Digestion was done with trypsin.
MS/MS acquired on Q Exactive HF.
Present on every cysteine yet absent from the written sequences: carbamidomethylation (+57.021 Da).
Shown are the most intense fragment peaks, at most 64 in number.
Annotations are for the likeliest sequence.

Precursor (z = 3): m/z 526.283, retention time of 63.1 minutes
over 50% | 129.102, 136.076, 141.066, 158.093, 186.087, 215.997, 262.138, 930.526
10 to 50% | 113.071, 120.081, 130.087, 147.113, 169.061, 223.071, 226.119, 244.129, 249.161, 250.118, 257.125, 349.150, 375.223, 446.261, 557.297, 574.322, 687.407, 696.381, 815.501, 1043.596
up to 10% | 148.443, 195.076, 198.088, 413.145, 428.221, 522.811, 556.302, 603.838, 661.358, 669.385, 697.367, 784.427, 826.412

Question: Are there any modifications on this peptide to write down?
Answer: Modifications to report: none.

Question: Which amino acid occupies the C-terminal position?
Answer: The residue is lysine (K).

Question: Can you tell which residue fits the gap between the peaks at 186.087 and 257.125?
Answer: Here the gap is 71.038, a match for alanine (A) with its residue mass of 71.037.

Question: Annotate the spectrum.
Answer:
a2	158.093
imm(Y)	136.076
b2	186.087
y1-18	129.102
y8	930.526
y2	262.138
y4	446.261
y1	147.113
y6	687.407
y5	574.322
y1-17	130.087
y3	375.223
y9	1043.596
y7	815.501
b3	257.125
int ANY	349.150
b2-17	169.061
y2-18	244.129
y5-17	557.297
y12(2+)	696.381
y5-18	556.302
y6-18	669.385
y10(2+)	603.838

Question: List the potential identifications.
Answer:
1. NAANYIDKLQALDK: 99%

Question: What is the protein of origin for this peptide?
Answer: Zinc ABC transporter substrate-binding protein AdcA (IGS65_001820, A0AAX1K462), residues 176 to 189.

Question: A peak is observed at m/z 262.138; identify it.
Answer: What appears at m/z 262.138 is y2, namely the last 2 residues (DK), charge 1+.